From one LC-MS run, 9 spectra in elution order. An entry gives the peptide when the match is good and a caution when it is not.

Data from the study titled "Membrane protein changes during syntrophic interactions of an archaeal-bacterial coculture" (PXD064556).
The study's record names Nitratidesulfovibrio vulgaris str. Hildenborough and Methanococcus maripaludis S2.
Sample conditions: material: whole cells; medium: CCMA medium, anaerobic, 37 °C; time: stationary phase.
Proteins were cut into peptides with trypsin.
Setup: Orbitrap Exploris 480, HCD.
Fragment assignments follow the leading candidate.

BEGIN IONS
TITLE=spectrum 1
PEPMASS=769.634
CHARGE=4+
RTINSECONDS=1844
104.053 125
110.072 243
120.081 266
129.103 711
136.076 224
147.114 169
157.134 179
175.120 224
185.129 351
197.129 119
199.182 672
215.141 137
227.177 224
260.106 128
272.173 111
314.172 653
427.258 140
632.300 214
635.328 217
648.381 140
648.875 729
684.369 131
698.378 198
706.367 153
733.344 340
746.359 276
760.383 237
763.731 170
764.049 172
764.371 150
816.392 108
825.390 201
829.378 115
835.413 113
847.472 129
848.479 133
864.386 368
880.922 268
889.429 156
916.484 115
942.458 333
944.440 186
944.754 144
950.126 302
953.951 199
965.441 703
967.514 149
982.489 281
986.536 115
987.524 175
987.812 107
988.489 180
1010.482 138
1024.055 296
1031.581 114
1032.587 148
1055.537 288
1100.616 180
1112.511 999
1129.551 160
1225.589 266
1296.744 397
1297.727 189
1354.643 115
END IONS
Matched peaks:
| m/z | ion |
|---|---|
| 175.120 | y1 |
| 272.173 | y2 |
| 635.328 | y5 |
| 706.367 | y6 |
| 835.413 | y7 |
| 982.489 | y8 |
| 1129.551 | y9 |
| 746.359 | y12^2+ |
| 825.390 | y14^2+ |
| 889.429 | y15^2+ |
| 953.951 | y16^2+ |
| 1010.482 | y17^2+ |
| 950.126 | y24^3+ |
| 987.812 | y25^3+ |
| 227.177 | b2 |
| 942.458 | b8 |
| 1055.537 | b9 |
| 965.441 | y8-17 |
| 1112.511 | y9-17 |
| 816.392 | y14-18^2+ |
| 880.922 | y15-17^2+ |
| 199.182 | a2 |
| 104.053 | immonium M |
| 110.072 | immonium H |
| 120.081 | immonium F |
Top hit: IIFMDHGQILEQGTPQHFFEAPEHPR at M+1 (99%)
Modifications: none | Theoretical neutral mass: 3073.4869 Da | Matched intensity: 44%

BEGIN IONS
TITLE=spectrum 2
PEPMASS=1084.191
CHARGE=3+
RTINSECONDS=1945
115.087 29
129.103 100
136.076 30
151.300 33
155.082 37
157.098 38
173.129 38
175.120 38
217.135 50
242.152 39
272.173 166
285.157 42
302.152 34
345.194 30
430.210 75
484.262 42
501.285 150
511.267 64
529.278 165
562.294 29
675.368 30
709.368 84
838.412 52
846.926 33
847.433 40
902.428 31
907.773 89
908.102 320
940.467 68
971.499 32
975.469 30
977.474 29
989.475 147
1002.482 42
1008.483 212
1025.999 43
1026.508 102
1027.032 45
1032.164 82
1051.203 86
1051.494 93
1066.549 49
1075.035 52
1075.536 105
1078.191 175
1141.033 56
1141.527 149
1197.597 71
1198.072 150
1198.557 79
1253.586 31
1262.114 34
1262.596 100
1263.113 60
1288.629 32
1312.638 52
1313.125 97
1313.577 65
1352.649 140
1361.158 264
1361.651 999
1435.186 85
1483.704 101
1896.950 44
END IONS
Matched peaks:
| m/z | ion |
|---|---|
| 175.120 | y1 |
| 562.294 | y6 |
| 709.368 | y7 |
| 838.412 | y8 |
| 975.469 | y9 |
| 1288.629 | y12 |
| 847.433 | y15^2+ |
| 940.467 | y17^2+ |
| 1026.508 | y19^2+ |
| 1141.527 | y21^2+ |
| 1198.072 | y22^2+ |
| 1262.596 | y23^2+ |
| 1313.125 | y24^2+ |
| 1361.651 | y25^2+ |
| 1435.186 | y26^2+ |
| 1483.704 | y27^2+ |
| 1008.483 | y28^3+ |
| 1032.164 | y29^3+ |
| 157.098 | b2 |
| 285.157 | b4 |
| 529.278 | b6 |
| 1253.586 | y23-18^2+ |
| 1352.649 | y25-18^2+ |
| 511.267 | b6-18 |
| 1198.557 | b23-17^2+ |
| 129.103 | a2 |
| 501.285 | a6 |
| 1078.191 | prec-18^3+ |
| 155.082 | int(GP) |
| 302.152 | int(GPF) |
| 136.076 | immonium Y |
Top hit: VGAGPFPTELDDATGEYLQ(+0.98)QKGHEFGATTGR (75%); or VGAGPFPTELDDATGEYLQQ(+0.98)KGHEFGATTGR (15%)

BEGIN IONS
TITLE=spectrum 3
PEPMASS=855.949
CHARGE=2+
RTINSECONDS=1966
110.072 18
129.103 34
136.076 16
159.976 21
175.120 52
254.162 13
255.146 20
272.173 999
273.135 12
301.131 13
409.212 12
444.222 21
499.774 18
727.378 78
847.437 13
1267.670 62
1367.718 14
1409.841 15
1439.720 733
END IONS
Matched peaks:
| m/z | ion |
|---|---|
| 175.120 | y1 |
| 272.173 | y2 |
| 444.222 | y4 |
| 499.774 | y9^2+ |
| 1267.670 | b12 |
| 1439.720 | b14 |
| 254.162 | y2-18 |
| 255.146 | y2-17 |
| 847.437 | prec-17^2+ |
Top hit: GAEIVQDGLRIDGDPR (90%)
Modifications: none | Theoretical neutral mass: 1709.8697 Da | Matched intensity: 89%

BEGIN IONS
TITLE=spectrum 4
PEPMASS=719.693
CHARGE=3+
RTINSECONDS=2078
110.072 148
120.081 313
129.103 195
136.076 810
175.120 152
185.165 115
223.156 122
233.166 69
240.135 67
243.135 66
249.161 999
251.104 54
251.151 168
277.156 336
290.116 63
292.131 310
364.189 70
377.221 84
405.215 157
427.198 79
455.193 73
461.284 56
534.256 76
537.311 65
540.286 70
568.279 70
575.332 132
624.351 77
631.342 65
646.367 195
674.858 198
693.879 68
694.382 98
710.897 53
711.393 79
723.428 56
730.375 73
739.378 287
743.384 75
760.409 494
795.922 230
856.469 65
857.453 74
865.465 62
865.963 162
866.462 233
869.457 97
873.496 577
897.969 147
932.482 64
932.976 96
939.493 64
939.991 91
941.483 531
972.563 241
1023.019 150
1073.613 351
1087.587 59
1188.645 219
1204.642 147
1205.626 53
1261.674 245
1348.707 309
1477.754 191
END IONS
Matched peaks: none
Top hit: none found

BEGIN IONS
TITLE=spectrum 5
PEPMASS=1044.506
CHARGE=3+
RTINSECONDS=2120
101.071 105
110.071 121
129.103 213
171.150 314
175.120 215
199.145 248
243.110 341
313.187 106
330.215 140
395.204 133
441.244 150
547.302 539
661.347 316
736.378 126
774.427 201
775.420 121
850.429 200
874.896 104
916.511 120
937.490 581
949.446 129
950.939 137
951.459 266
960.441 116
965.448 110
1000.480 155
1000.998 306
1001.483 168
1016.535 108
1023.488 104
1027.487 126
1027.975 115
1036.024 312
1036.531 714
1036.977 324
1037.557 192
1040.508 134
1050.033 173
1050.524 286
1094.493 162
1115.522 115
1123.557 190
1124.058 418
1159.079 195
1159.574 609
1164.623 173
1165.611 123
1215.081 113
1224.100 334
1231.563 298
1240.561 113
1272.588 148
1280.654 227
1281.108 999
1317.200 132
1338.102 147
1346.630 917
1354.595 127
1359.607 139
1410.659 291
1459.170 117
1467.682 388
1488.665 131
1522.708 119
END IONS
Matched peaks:
| m/z | ion |
|---|---|
| 175.120 | y1 |
| 547.302 | y4 |
| 661.347 | y5 |
| 774.427 | y6 |
| 937.490 | y7 |
| 1164.623 | y9 |
| 950.939 | y15^2+ |
| 1000.480 | y16^2+ |
| 1050.033 | y17^2+ |
| 1123.557 | y18^2+ |
| 1159.079 | y19^2+ |
| 199.145 | b2 |
| 313.187 | b3 |
| 441.244 | b4 |
| 1215.081 | y20-17^2+ |
| 1115.522 | b10-17 |
| 171.150 | a2 |
| 101.071 | immonium Q |
| 1124.058 | y18^2+ iso1 |
Top hit: VVNQMNEAFVVNETQNQQVYLNPQFR plus a sodium ion in place of a proton (+21.982 Da), site not determined (90%)

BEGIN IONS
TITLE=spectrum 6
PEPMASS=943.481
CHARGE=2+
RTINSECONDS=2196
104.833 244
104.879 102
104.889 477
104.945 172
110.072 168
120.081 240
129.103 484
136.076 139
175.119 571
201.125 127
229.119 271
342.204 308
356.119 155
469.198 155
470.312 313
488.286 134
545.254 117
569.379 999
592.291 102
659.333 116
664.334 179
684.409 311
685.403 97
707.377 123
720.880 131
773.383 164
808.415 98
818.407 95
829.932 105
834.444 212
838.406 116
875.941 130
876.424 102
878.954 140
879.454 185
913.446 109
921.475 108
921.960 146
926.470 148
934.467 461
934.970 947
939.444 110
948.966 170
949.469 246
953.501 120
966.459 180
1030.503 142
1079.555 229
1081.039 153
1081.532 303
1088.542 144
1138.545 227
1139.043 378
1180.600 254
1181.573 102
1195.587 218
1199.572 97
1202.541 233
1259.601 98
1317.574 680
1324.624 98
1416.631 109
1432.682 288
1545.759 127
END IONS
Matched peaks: none
Top hit: no reliable match

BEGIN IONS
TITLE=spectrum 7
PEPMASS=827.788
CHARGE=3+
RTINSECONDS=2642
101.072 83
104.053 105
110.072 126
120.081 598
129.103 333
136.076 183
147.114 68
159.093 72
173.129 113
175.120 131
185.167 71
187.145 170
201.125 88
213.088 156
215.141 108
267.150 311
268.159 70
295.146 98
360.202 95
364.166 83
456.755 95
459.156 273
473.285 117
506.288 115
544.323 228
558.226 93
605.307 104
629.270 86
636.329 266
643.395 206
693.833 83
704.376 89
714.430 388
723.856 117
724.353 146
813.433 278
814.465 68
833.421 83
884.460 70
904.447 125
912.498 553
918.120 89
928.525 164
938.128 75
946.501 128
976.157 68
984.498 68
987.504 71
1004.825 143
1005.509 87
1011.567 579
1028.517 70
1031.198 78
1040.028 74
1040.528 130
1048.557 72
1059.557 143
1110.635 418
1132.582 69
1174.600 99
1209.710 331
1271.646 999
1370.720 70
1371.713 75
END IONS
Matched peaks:
| m/z | ion |
|---|---|
| 175.120 | y1 |
| 360.202 | y3 |
| 473.285 | y4 |
| 544.323 | y5 |
| 643.395 | y6 |
| 714.430 | y7 |
| 928.525 | y9 |
| 1059.557 | y10 |
| 1174.600 | y11 |
| 1271.646 | y12 |
| 636.329 | y12^2+ |
| 1370.720 | y13 |
| 813.433 | b8 |
| 912.498 | b9 |
| 456.755 | b9^2+ |
| 1011.567 | b10 |
| 506.288 | b10^2+ |
| 1110.635 | b11 |
| 1209.710 | b12 |
| 1040.528 | y20-17^2+ |
| 213.088 | int(PD) |
| 459.156 | int(PDMD) |
| 558.226 | int(PDMDV) |
| 104.053 | immonium M |
| 159.093 | immonium W |
| 1371.713 | y13 iso1 |
Top hit: KALADWGAVVVVPDMDVAVAIANR at M+1 (99%)
Modifications: none | Theoretical neutral mass: 2479.3257 Da | Matched intensity: 57%

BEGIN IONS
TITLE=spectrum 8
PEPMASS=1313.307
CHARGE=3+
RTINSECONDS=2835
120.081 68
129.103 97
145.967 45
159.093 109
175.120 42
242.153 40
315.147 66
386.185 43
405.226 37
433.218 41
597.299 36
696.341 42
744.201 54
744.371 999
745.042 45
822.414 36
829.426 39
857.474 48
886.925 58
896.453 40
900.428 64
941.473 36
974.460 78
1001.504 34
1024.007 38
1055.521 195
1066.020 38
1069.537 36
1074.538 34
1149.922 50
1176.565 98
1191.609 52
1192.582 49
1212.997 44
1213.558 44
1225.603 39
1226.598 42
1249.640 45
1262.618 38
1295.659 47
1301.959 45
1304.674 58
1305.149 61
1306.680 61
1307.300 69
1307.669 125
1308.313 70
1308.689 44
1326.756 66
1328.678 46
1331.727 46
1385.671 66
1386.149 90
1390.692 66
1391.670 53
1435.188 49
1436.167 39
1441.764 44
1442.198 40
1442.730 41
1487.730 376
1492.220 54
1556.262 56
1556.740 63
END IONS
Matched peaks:
| m/z | ion |
|---|---|
| 175.120 | y1 |
| 829.426 | y7 |
| 1055.521 | y9 |
| 1192.582 | y10 |
| 1390.692 | y12 |
| 1487.730 | y13 |
| 744.371 | y13^2+ |
| 822.414 | y15^2+ |
| 1069.537 | y19^2+ |
| 315.147 | b2 |
| 386.185 | b3 |
| 1556.740 | b14 |
| 900.428 | b16^2+ |
| 1225.603 | b22^2+ |
| 1308.689 | b12-18 |
| 1307.300 | prec-17^3+ |
| 120.081 | immonium F |
| 159.093 | immonium W |
Top hit: WQAALDEATRLADDGWFVTFGVPPTHPETGYGYIR at M+1 (90%)
Modifications: none | Theoretical neutral mass: 3935.8907 Da | Matched intensity: 50%

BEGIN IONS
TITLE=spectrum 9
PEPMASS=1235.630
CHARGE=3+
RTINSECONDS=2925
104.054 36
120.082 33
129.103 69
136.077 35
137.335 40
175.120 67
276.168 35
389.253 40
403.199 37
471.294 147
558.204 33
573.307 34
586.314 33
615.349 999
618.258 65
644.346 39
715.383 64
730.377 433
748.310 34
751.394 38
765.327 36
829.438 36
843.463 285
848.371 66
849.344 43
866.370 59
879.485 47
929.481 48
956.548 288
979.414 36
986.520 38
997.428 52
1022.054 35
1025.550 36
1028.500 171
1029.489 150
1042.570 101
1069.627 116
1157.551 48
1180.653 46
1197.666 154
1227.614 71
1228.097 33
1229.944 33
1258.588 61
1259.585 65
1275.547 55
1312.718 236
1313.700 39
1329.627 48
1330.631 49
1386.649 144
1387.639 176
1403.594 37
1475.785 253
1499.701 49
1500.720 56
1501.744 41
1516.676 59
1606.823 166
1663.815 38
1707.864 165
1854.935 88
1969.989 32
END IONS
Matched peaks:
| m/z | ion |
|---|---|
| 471.294 | y4 |
| 586.314 | y5 |
| 1028.500 | y9 |
| 1157.551 | y10 |
| 1258.588 | y11 |
| 1329.627 | y12 |
| 1386.649 | y13 |
| 1499.701 | y14 |
| 1042.570 | b9 |
| 751.394 | b14^2+ |
| 843.463 | b16^2+ |
| 129.103 | y1-18 |
| 1025.550 | b9-17 |
| 136.077 | immonium Y |
| 1259.585 | y11 iso1 |
| 1330.631 | y12 iso1 |
Top hit: TSKVWLNNVPAYAGLAAVDAYIGATEPTEDDPLNK at M+1 (90%)
Modifications: none | Theoretical neutral mass: 3702.8417 Da | Matched intensity: 22%